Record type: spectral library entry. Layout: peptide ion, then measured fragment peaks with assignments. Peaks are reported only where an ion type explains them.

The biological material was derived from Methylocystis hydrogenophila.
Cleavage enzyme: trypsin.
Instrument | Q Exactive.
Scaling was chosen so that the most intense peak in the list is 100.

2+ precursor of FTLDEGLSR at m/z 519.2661
1) 890.457 [21] <y_8>
2) 789.410 [67] <y_7>
3) 676.326 [51] <y_6>
4) 561.300 [30] <y_5>
5) 432.258 [19] <y_4>
6) 262.153 [4] <y_2>
7) 249.123 [28] <b_2>
8) 231.113 [22] <b_2-H2O>
9) 229.118 [5] <int. LD>
10) 221.128 [51] <a_2>
11) 187.071 [13] <int. EG>
12) 175.119 [12] <y_1>
13) 159.077 [19] <int. EG-CO>
14) 120.081 [100] <imm. F>
15) 86.097 [53] <imm. L/I>
Match probability: 99%

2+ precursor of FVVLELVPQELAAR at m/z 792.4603
1) 1337.783 [8] <y_12>
2) 1238.711 [21] <y_11>
3) 1125.625 [24] <y_10>
4) 996.583 [27] <y_9>
5) 883.499 [30] <y_8>
6) 784.430 [100] <y_7>
7) 767.404 [2] <y_7-NH3>
8) 701.423 [10] <b_6>
9) 673.430 [2] <a_6>
10) 588.339 [13] <b_5>
11) 560.345 [3] <a_5>
12) 459.296 [6] <b_4>
13) 455.287 [7] <int. VLEL>
14) 441.270 [4] <int. VVLE>
15) 431.302 [3] <a_4>
16) 430.279 [2] <y_4>
17) 392.719 [3] <y_7++>
18) 356.219 [6] <int. LEL>
19) 346.212 [20] <b_3>
20) 342.202 [7] <int. VLE>
21) 247.144 [34] <b_2>
22) 243.133 [5] <int. LE>
23) 219.149 [18] <a_2>
24) 213.160 [6] <int. VL>
25) 185.165 [5] <int. VL-CO>
26) 175.119 [4] <y_1>
27) 120.081 [11] <imm. F>
Match probability: 99%

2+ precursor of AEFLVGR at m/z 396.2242
1) 591.362 [98] <y_5>
2) 444.293 [53] <y_4>
3) 348.156 [10] <b_3>
4) 331.209 [65] <y_3>
5) 314.182 [8] <y_3-NH3>
6) 261.160 [12] <int. FL>
7) 233.165 [22] <int. FL-CO>
8) 232.140 [24] <y_2>
9) 222.650 [4] <y_4++>
10) 215.114 [4] <y_2-NH3>
11) 201.087 [70] <b_2>
12) 175.119 [25] <y_1>
13) 173.092 [100] <a_2>
14) 158.093 [6] <y_1-NH3>
15) 120.081 [73] <imm. F>
16) 112.087 [4] <imm. R-NH3>
17) 102.055 [34] <imm. E>
18) 86.097 [53] <imm. L/I>
19) 84.045 [7] <imm. E-H2O>
20) 72.082 [61] <imm. V>
Match probability: 99%

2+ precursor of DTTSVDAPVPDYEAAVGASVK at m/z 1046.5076
1) 1588.787 [33] <y_16>
2) 1473.759 [18] <y_15>
3) 1402.724 [100] <y_14>
4) 1305.669 [5] <y_13>
5) 1206.601 [80] <y_12>
6) 994.522 [9] <y_10>
7) 702.418 [7] <y_8>
8) 690.294 [9] <b_7>
9) 672.283 [12] <b_7-H2O>
10) 647.266 [5] <int. PDYEAA>
11) 631.379 [6] <y_7>
12) 619.258 [7] <b_6>
13) 603.803 [8] <y_12++>
14) 601.245 [5] <b_6-H2O>
15) 595.285 [4] <y_12-NH3++>
16) 560.340 [8] <y_6>
17) 486.223 [14] <b_5-H2O>
18) 461.272 [16] <y_5>
19) 405.162 [4] <b_4>
20) 387.151 [23] <b_4-H2O>
21) 302.136 [4] <int. SVD>
22) 300.119 [13] <b_3-H2O>
23) 217.082 [7] <b_2>
Match probability: 99%

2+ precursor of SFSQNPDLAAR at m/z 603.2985
1) 971.490 [43] <y_9>
2) 954.463 [6] <y_9-NH3>
3) 884.459 [13] <y_8>
4) 756.400 [47] <y_7>
5) 739.372 [4] <y_7-NH3>
6) 642.357 [100] <y_6>
7) 564.236 [3] <b_5>
8) 547.216 [3] <b_5-NH3>
9) 545.307 [7] <y_5>
10) 433.729 [3] <y_8-H2O++>
11) 432.189 [4] <b_4-H2O>
12) 430.277 [24] <y_4>
13) 330.140 [6] <int. SQN>
14) 322.140 [5] <b_3>
15) 321.681 [7] <y_6++>
16) 317.193 [9] <y_3>
17) 304.129 [4] <b_3-H2O>
18) 246.156 [6] <y_2>
19) 243.110 [5] <int. QN>
20) 235.108 [34] <b_2>
21) 216.098 [26] <int. SQ>
22) 207.113 [88] <a_2>
23) 198.087 [6] <int. SQ-H2O>
24) 175.119 [10] <y_1>
25) 120.081 [15] <imm. F>
26) 101.072 [4] <imm. Q>
27) 87.056 [4] <imm. N>
28) 84.045 [5] <imm. Q-NH3>
Match probability: 99%